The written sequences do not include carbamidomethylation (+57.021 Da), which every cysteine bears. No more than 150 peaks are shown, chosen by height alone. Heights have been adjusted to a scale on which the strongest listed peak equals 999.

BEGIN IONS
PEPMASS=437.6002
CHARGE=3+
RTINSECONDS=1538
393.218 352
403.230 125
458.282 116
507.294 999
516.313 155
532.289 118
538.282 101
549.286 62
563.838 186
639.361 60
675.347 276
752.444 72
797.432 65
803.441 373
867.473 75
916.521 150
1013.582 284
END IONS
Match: LALPIKHYLDK, 99%
Mass error: +2.3 ppm | Explained intensity: 80% | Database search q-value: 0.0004 | Precursor neutral mass: 1309.779 Da
Explained peaks: [(507.294, "y8^2+"), (803.441, "y6"), (393.218, "y6-18^2+"), (1013.582, "y8"), (675.347, "y5"), (563.838, "y9^2+"), (916.521, "y7"), (538.282, "y4"), (752.444, "PIKHYL internal"), (639.361, "PIKHY internal")]

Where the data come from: The sample under study is from Arabidopsis thaliana. Sample conditions: material: rosette leaf, StrepTactin affinity eluate. The proteins had been digested by trypsin. For these measurements the instrument was Q Exactive.